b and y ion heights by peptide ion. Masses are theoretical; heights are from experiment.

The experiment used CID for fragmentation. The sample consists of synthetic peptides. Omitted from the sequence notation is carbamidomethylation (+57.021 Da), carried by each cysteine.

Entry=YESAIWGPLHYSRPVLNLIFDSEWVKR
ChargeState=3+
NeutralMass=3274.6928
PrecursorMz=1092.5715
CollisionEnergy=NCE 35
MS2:
380.15/1 <b3>
451.18/2 <b4>
564.27/2 <b5>
588.36/5 <y4>
646.85/2 <y10++>
717.40/1 <y5>
750.35/4 <b6>
780.88/3 <b13++>
804.44/21 <y6>
807.37/2 <b7>
829.41/2 <b14++>
858.48/2 <y14++>
878.94/3 <b15++>
919.46/6 <y7>
935.49/4 <b16++>
936.53/6 <y15++>
980.04/5 <y16++>
992.51/6 <b17++>
1017.50/2 <b9>
1049.05/15 <b18++>
1061.58/27 <y17++>
1066.53/16 <y8>
1105.59/4 <b19++>
1130.11/17 <y18++>
1154.56/6 <b10>
1179.13/1 <b20++>
1179.62/14 <y9>
1186.65/3 <y19++>
1235.17/46 <y20++>
1236.64/26 <b21++>
1263.68/94 <y21++>
1292.70/5 <y10>
1317.63/5 <b11>
1344.68/6 <b23++>
1356.72/100 <y22++>
1404.66/3 <b12>
1406.74/5 <y11>
1413.27/14 <y23++>
1437.72/1 <b24++>
1448.78/4 <y24++>
1487.25/3 <b25++>
1492.30/9 <y25++>
1519.83/2 <y12>
1551.30/9 <b26++>
1560.76/2 <b13>
1715.95/2 <y14>
//

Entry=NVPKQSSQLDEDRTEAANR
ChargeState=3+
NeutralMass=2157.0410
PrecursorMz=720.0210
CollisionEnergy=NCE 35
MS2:
360.20/2 <y3>
371.20/3 <b7++>
409.22/44 <y7++>
431.24/17 <y4>
439.27/27 <b4>
466.73/33 <y8++>
491.77/1 <b9++>
531.25/58 <y9++>
560.28/3 <y5>
567.32/8 <b5>
588.77/11 <y10++>
613.80/3 <b11++>
645.31/14 <y11++>
654.36/97 <b6>
661.33/8 <y6>
671.32/4 <b12++>
709.34/8 <y12++>
741.39/3 <b7>
749.37/1 <b13++>
752.85/23 <y13++>
796.37/100 <y14++>
799.89/2 <b14++>
817.43/4 <y7>
860.40/93 <y15++>
864.41/14 <b15++>
869.45/4 <b8>
899.93/4 <b16++>
924.45/3 <y16++>
935.45/8 <b17++>
972.97/10 <y17++>
982.53/16 <b9>
992.47/7 <b18++>
1022.51/3 <y18++>
1061.50/2 <y9>
1097.56/11 <b10>
1226.60/3 <b11>
1289.61/2 <y11>
1341.63/6 <b12>
//

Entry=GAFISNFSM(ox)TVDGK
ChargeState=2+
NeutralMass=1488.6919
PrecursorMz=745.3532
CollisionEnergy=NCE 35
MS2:
276.13/10 <b3>
319.16/11 <y3>
389.22/8 <b4>
418.23/6 <y4>
450.71/3 <y8++>
476.25/15 <b5>
507.73/3 <y9++>
519.28/18 <y5>
551.25/3 <y10++>
590.29/5 <b6>
607.79/34 <y11++>
666.31/12 <y6>
681.32/36 <y12++>
716.84/11 <y13++>
737.36/100 <b7>
753.34/22 <y7>
824.39/5 <b8>
900.41/18 <y8>
971.43/13 <b9>
1014.46/41 <y9>
1072.48/4 <b10>
1101.49/59 <y10>
1171.55/12 <b11>
1214.57/12 <y11>
1286.57/8 <b12>
1343.59/8 <b13>
//

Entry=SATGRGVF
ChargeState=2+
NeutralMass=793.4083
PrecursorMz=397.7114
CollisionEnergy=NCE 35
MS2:
159.08/29 <b2>
166.09/53 <y1>
260.12/9 <b3>
265.15/2 <y2>
315.17/9 <b7++>
318.68/62 <y6++>
322.18/2 <y3>
354.20/5 <y7++>
473.25/4 <b5>
478.28/2 <y4>
530.27/2 <b6>
535.30/23 <y5>
629.34/86 <b7>
636.35/100 <y6>
//

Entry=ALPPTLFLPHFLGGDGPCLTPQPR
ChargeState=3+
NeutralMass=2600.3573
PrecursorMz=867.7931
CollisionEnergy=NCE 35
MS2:
484.75/6 <y8++>
497.28/22 <y4>
593.37/6 <b6>
598.33/17 <y5>
599.29/6 <y11++>
740.43/6 <b7>
853.52/11 <b8>
874.93/11 <y16++>
931.47/17 <y17++>
968.50/11 <y8>
1002.52/11 <b19++>
1005.01/33 <y18++>
1025.52/22 <y9>
1053.05/11 <b20++>
1061.55/6 <y19++>
1160.60/67 <y21++>
1209.13/100 <y22++>
1254.59/11 <y12>
//

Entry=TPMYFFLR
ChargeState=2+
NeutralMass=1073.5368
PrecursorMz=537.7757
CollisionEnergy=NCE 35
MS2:
175.12/7 <y1>
199.11/12 <b2>
288.20/6 <y2>
291.67/3 <y4++>
330.15/10 <b3>
373.21/8 <y5++>
435.27/27 <y3>
438.73/21 <y6++>
487.25/100 <y7++>
493.21/39 <b4>
582.34/96 <y4>
640.28/14 <b5>
745.40/88 <y5>
787.35/3 <b6>
876.44/63 <y6>
900.43/5 <b7>
973.50/5 <y7>
//

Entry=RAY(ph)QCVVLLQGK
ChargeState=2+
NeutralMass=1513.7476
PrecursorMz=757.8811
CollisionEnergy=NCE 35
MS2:
228.15/2 <b2>
329.22/1 <y6++>
332.19/17 <y3>
429.67/8 <b6++>
445.28/33 <y4>
458.77/3 <y8++>
471.18/5 <b3>
479.20/17 <b7++>
522.80/3 <y9++>
535.75/11 <b8++>
558.36/42 <y5>
592.29/5 <b9++>
599.23/11 <b4>
644.31/9 <y10++>
656.32/2 <b10++>
657.43/31 <y6>
679.83/4 <y11++>
684.83/18 <b11++>
858.33/38 <b6>
916.53/5 <y8>
957.40/100 <b7>
1044.59/2 <y9>
1070.49/90 <b8>
1183.57/76 <b9>
1287.62/4 <y10>
1311.63/42 <b10>
1358.65/2 <y11>
1368.65/14 <b11>
//

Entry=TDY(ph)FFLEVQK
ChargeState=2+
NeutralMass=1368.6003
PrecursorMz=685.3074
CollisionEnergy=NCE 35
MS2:
217.08/9 <b2>
275.17/13 <y2>
374.24/40 <y3>
460.11/50 <b3>
503.28/100 <y4>
577.27/37 <y8++>
607.18/39 <b4>
616.37/96 <y5>
634.78/8 <y9++>
754.25/33 <b5>
763.43/85 <y6>
867.33/36 <b6>
910.50/81 <y7>
996.38/33 <b7>
1095.44/29 <b8>
1153.53/73 <y8>
1223.50/20 <b9>
1268.56/2 <y9>
//

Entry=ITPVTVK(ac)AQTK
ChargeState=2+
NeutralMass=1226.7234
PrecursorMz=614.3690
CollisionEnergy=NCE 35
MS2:
215.14/2 <b2>
376.22/1 <y3>
411.26/2 <b4>
447.26/3 <y4>
507.30/100 <y9++>
557.83/2 <y10++>
716.43/2 <y6>
781.48/3 <b7>
817.48/5 <y7>
852.52/1 <b8>
980.58/2 <b9>
1013.60/13 <y9>
1081.63/1 <b10>
//

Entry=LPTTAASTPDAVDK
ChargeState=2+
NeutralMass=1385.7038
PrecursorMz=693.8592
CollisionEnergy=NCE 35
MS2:
262.14/7 <y2>
312.19/4 <b3>
361.21/3 <y3>
413.24/3 <b4>
432.25/16 <y4>
484.28/16 <b5>
538.27/3 <y11++>
547.27/3 <y5>
555.31/17 <b6>
588.79/3 <y12++>
637.32/43 <y13++>
642.35/6 <b7>
644.33/43 <y6>
743.39/6 <b8>
745.37/32 <y7>
832.40/80 <y8>
903.44/100 <y9>
955.47/12 <b10>
974.48/42 <y10>
1026.51/3 <b11>
1075.53/28 <y11>
1125.58/9 <b12>
1176.57/26 <y12>
1240.61/6 <b13>
1273.63/3 <y13>
//

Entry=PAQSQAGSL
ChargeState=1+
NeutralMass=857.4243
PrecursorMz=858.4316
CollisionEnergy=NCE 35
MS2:
297.16/54 <b3>
347.19/2 <y4>
384.19/20 <b4>
475.25/12 <y5>
512.25/68 <b5>
562.28/29 <y6>
583.28/100 <b6>
640.30/27 <b7>
690.34/20 <y7>
727.34/72 <b8>
761.38/6 <y8>
//